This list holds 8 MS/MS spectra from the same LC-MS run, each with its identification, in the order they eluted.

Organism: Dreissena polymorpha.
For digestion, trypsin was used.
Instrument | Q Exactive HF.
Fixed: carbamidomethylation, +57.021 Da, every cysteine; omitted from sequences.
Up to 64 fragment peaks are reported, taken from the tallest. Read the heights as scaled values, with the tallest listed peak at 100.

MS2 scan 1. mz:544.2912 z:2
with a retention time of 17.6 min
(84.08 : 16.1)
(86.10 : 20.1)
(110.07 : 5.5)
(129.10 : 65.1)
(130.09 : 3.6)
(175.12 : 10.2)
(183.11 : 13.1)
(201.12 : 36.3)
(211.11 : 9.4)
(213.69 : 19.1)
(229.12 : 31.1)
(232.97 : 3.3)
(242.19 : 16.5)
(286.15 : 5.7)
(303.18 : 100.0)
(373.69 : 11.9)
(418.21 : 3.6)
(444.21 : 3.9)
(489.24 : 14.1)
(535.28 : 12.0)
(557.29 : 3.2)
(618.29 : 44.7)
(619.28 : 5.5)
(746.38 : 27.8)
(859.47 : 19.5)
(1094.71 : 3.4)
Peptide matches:
1. EVLKEADQR	confident
Theoretical neutral mass: 1086.5669 Da
Precursor mass error: +0.8 ppm
What each peak is:
303.18: y2
618.29: y5
201.12: a2
229.12: b2
746.38: y6
86.10: L/I immonium
859.47: y7
242.19: LK internal
84.08: K-NH3 immonium
489.24: y4
535.28: precursor-H2O^2+
373.69: y6^2+
175.12: y1
211.11: b2-H2O
286.15: y2-NH3
444.21: KEAD internal
418.21: y3

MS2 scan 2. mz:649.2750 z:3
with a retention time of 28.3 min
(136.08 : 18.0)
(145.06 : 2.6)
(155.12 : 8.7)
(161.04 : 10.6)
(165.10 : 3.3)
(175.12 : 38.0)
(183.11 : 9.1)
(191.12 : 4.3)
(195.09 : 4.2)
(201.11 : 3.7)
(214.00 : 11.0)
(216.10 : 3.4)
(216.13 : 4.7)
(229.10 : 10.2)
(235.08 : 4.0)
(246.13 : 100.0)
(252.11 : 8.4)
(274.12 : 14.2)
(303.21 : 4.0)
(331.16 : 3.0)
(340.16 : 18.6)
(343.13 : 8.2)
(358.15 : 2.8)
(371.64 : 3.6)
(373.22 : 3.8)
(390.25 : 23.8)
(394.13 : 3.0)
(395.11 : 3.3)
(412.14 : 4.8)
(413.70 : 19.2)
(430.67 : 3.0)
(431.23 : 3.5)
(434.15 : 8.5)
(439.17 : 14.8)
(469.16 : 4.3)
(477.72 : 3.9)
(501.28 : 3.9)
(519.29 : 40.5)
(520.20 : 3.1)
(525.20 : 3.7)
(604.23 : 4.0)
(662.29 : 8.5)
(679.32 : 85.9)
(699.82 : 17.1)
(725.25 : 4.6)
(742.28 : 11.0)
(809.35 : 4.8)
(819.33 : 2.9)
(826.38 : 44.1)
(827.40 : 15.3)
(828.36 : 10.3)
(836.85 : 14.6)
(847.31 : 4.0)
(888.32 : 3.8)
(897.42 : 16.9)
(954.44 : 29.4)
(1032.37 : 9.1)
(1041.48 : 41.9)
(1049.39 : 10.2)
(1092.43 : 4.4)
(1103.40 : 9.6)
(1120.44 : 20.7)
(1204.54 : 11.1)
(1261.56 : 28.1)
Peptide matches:
1. CLCNHGYSGAFCESKR	confident
Theoretical neutral mass: 1944.8029 Da
Precursor mass error: +0.1 ppm
What each peak is:
246.13: a2
679.32: y5
826.38: y6
1041.48: y9
519.29: y4
175.12: y1
954.44: y8
1261.56: y11
390.25: y3
1120.44: b10
413.70: y6^2+
340.16: y5^2+
136.08: Y immonium
699.82: y12^2+
897.42: y7
836.85: y14^2+
274.12: b2
1204.54: y10
742.28: b6
1049.39: b9
1103.40: b10-NH3
1032.37: b9-NH3
662.29: y5-NH3
434.15: b3
252.11: NH internal
343.13: b5^2+
412.14: CNH internal
809.35: y6-NH3
216.13: SK internal
725.25: b6-NH3
1092.43: a10
469.16: CNHG internal
195.09: HG internal
303.21: y2
501.28: y4-H2O
477.72: y8^2+
888.32: b7-NH3
373.22: y3-NH3
525.20: b9^2+
371.64: b6^2+
216.10: SGA internal
331.16: y5-H2O^2+
145.06: SG internal

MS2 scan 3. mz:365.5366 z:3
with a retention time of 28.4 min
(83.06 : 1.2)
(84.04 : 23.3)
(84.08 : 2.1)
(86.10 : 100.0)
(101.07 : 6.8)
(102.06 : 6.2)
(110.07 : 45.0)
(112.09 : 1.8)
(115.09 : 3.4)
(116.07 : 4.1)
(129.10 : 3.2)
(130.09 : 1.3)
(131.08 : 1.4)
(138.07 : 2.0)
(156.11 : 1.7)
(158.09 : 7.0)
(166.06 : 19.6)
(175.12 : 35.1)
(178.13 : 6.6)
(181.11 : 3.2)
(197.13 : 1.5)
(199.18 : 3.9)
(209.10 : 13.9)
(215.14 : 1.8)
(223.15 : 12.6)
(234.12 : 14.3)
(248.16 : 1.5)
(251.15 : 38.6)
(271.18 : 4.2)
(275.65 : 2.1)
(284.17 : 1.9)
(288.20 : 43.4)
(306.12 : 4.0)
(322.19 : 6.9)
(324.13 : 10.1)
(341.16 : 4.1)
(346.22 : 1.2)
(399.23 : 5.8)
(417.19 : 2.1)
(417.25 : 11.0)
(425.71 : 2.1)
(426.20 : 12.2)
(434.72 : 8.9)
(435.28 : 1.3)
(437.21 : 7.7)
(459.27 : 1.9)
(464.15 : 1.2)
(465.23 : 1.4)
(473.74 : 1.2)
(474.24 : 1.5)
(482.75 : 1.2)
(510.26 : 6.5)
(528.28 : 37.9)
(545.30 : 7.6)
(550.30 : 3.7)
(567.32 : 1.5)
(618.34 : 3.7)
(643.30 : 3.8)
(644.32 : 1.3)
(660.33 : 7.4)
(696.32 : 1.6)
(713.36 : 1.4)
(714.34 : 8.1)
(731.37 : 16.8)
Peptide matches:
1. LLHADQEIR	confident
Theoretical neutral mass: 1093.5880 Da
Precursor mass error: -0.0 ppm
What each peak is:
86.10: L/I immonium
110.07: H immonium
288.20: y2
251.15: LH internal
528.28: y4-NH3
175.12: y1
84.04: E-H2O immonium
731.37: y6
209.10: HA internal
223.15: LH-CO internal
426.20: y7-NH3^2+
417.25: y3
324.13: HAD internal
434.72: y7^2+
714.34: y6-NH3
437.21: LHAD internal
545.30: y4
660.33: y5
158.09: y1-NH3
322.19: LHA internal
101.07: Q immonium
102.06: E immonium
399.23: y3-H2O
271.18: y2-NH3
199.18: a2
643.30: y5-NH3
550.30: b5
181.11: HA-CO internal
275.65: b5^2+
425.71: y7-H2O^2+
112.09: R-NH3 immonium
713.36: y6-H2O
435.28: b4
346.22: b3-H2O
482.75: y8-NH3^2+

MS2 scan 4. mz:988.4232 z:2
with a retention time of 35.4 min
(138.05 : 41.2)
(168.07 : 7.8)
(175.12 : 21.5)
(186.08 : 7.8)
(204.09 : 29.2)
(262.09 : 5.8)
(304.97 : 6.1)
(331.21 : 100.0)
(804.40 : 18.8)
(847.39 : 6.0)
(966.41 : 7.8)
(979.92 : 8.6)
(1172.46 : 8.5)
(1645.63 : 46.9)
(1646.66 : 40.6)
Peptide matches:
1. TCYTNTCRDCVVDGVR	fairly confident
Theoretical neutral mass: 1974.8346 Da
Precursor mass error: -1.4 ppm
What each peak is:
331.21: y3
1645.63: b13
175.12: y1
804.40: y7
979.92: precursor-NH3^2+
1172.46: b9
262.09: b2

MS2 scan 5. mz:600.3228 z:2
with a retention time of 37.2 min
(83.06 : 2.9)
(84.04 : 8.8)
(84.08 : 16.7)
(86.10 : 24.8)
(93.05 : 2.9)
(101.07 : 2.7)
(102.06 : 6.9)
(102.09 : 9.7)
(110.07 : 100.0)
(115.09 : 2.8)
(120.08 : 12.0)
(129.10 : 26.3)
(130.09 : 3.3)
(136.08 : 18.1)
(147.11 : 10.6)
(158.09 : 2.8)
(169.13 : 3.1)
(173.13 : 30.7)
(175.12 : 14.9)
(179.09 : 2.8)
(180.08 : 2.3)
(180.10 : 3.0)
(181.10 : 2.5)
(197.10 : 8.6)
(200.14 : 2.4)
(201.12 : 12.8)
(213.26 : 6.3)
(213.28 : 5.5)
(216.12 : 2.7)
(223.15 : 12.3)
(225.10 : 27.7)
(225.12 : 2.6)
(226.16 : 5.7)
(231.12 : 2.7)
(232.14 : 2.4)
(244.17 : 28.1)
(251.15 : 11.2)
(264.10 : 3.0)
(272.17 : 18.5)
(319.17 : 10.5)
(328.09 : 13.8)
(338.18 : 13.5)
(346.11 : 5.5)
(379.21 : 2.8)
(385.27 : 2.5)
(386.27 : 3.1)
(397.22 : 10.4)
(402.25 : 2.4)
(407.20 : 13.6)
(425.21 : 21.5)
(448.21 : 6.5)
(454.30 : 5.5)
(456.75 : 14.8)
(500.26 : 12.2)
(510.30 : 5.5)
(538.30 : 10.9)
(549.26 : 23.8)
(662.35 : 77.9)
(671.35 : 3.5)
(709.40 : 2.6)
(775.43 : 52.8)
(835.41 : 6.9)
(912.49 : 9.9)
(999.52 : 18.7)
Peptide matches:
1. SLSHILTESGR	confident
Theoretical neutral mass: 1198.6306 Da
Precursor mass error: +0.4 ppm
What each peak is:
110.07: H immonium
662.35: y6
775.43: y7
173.13: a2
225.10: SH internal
86.10: L/I immonium
549.26: y5
425.21: b4
999.52: y9
175.12: y1
456.75: y8^2+
407.20: b4-H2O
338.18: LSH internal
201.12: b2
223.15: HI-CO internal
500.26: y9^2+
251.15: HI internal
538.30: b5
319.17: y3
397.22: a4
912.49: y8
84.04: E-H2O immonium
197.10: SH-CO internal
102.06: E immonium
448.21: y4
510.30: a5
379.21: y7-H2O^2+
158.09: y1-NH3
232.14: y2

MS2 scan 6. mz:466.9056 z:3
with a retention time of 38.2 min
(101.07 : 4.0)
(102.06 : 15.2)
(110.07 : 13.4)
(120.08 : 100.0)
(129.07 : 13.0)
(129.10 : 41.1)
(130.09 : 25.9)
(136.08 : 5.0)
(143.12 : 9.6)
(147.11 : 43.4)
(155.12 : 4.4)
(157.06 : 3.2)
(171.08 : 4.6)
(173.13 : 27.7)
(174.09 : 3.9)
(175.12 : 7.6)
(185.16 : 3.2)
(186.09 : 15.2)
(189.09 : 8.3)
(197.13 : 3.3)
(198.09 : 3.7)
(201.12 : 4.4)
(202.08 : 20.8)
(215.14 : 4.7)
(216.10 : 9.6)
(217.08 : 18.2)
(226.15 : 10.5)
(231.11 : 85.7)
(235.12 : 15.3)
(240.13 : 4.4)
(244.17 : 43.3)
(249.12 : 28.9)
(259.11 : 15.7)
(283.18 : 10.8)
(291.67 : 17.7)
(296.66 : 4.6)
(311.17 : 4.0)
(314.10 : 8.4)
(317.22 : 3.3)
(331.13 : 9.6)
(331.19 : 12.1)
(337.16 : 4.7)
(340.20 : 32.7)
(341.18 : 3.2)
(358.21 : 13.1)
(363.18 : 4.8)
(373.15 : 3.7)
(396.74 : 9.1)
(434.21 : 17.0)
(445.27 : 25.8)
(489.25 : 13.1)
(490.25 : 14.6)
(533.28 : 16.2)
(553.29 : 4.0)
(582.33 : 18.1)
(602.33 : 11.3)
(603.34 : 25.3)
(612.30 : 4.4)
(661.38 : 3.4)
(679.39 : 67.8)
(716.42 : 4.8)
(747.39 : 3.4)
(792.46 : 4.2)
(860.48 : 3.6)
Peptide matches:
1. EFNSELPHGAAVK	confident
Theoretical neutral mass: 1397.6939 Da
Precursor mass error: +0.7 ppm
What each peak is:
120.08: F immonium
679.39: y7
147.11: y1
129.10: y1-H2O
340.20: y7^2+
249.12: a2
130.09: y1-NH3
445.27: y5
202.08: NS internal
217.08: SE internal
582.33: y6
291.67: y6^2+
434.21: PHGAA internal
533.28: PHGAAV internal
259.11: b2-H2O
235.12: PH internal
102.06: a1
110.07: H immonium
129.07: GA internal
331.13: NSE internal
396.74: y8^2+
189.09: SE-CO internal
363.18: PHGA internal
337.16: HGAA internal
792.46: y8
101.07: GA-CO internal
553.29: y11-NH3^2+
174.09: NS-CO internal
373.15: b3-H2O
317.22: y3

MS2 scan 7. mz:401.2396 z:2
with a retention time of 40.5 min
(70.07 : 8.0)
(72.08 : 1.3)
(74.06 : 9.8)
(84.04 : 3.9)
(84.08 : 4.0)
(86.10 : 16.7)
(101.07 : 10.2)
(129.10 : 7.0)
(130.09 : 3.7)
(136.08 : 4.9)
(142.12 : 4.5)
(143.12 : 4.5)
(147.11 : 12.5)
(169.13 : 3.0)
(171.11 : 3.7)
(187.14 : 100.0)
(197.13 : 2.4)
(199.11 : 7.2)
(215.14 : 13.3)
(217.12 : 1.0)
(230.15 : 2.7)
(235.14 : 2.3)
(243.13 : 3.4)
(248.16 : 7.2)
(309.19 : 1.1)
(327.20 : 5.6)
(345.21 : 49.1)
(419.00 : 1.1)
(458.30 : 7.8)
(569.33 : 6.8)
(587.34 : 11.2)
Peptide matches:
1. TIELPTK	confident
Theoretical neutral mass: 800.4644 Da
Precursor mass error: +0.3 ppm
What each peak is:
187.14: a2
345.21: y3
86.10: L/I immonium
215.14: b2
147.11: y1
587.34: y5
74.06: a1
70.07: P immonium
458.30: y4
248.16: y2
199.11: PT internal
129.10: y1-H2O
569.33: y5-H2O
327.20: y3-H2O
84.08: K-NH3 immonium
84.04: E-H2O immonium
130.09: y1-NH3
171.11: PT-CO internal
243.13: IE internal
230.15: y2-H2O
197.13: b2-H2O

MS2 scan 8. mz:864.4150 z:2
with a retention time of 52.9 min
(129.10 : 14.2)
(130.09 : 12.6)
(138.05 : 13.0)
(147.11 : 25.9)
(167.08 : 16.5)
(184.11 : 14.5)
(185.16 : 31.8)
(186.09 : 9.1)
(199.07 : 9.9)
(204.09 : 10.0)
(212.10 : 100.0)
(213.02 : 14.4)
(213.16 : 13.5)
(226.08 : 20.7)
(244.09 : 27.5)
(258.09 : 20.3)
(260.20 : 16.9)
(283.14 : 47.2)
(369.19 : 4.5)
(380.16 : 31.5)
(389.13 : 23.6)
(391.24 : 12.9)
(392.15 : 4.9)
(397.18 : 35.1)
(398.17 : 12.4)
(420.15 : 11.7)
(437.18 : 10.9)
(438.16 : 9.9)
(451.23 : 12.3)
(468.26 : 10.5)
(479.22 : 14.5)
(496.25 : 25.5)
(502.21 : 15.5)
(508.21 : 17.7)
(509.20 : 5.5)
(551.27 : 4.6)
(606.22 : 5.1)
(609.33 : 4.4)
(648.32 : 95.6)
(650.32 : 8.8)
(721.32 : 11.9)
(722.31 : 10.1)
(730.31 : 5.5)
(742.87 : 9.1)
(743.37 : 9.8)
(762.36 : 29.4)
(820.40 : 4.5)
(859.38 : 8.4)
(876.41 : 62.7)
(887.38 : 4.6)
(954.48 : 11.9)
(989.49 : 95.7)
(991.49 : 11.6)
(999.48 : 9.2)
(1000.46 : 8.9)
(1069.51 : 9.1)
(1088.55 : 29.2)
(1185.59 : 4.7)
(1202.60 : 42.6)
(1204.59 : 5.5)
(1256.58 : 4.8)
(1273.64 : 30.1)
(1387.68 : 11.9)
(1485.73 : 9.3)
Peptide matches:
1. ENPNANVINNPCMLK	confident
Theoretical neutral mass: 1726.8131 Da
Precursor mass error: +1.4 ppm
What each peak is:
212.10: NP internal
989.49: y8
648.32: y5
876.41: y7
283.14: PNA internal
1202.60: y10
397.18: NPNA internal
185.16: VI-CO internal
1273.64: y11
762.36: y6
1088.55: y9
244.09: b2
147.11: y1
496.25: PNANV internal
389.13: PCM internal
226.08: b2-H2O
258.09: PC internal
508.21: b5-H2O
260.20: y2
502.21: PCML internal
184.11: NP-CO internal
129.10: y1-H2O
213.16: VI internal
391.24: y3
130.09: y1-NH3
1387.68: y12
721.32: b7-H2O
437.18: b4-H2O
722.31: b7-NH3
438.16: b4-NH3
743.37: y13^2+ isotope
186.09: NA internal
742.87: y13^2+
859.38: y7-NH3
509.20: b5-NH3
551.27: y4
609.33: PNANVI internal